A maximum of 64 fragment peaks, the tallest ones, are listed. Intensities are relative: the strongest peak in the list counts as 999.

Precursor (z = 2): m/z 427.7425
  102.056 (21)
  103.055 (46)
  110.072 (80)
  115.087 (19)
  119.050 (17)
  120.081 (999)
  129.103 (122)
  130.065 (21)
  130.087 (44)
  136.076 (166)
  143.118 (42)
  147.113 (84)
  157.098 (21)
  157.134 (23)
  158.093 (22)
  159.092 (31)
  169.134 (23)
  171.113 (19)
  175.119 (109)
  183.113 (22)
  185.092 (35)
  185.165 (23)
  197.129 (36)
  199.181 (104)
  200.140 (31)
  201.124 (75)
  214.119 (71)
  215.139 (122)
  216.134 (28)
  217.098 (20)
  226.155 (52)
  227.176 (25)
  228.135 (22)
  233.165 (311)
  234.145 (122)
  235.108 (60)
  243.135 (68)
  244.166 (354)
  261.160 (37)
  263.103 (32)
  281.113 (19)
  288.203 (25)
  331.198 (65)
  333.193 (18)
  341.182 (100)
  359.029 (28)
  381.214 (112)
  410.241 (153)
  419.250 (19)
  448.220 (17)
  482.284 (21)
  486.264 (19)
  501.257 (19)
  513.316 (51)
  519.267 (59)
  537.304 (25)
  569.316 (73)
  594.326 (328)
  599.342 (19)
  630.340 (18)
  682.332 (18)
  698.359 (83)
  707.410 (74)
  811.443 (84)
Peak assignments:
147.113 → y1
234.145 → y2
381.214 → y3
537.304 → y5
594.326 → y6
707.410 → y7
261.160 → b2
129.103 → y1-H2O
130.087 → y1-NH3
216.134 → y2-H2O
233.165 → a2
143.118 → internal-LG-CO
157.098 → internal-GV
171.113 → internal-LG
214.119 → internal-GGV
217.098 → internal-FS-H2O
228.135 → internal-LGG
235.108 → internal-FS
120.081 → F immonium
Call: FLGGVFSK [99%]
Mods: none
Monoisotopic mass: 853.4698 Da
Intensity explained: 51%
Protein: PR domain zinc finger protein 10 (PRDM10, Q9NQV6)
Protein positions: 217-224
Species: Homo sapiens

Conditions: The sample was taken from Homo sapiens. The sample: material: bladder tissue; method: LC-MS/MS, Q Exactive HF. The protease here was trypsin. Fragmentation type: HCD.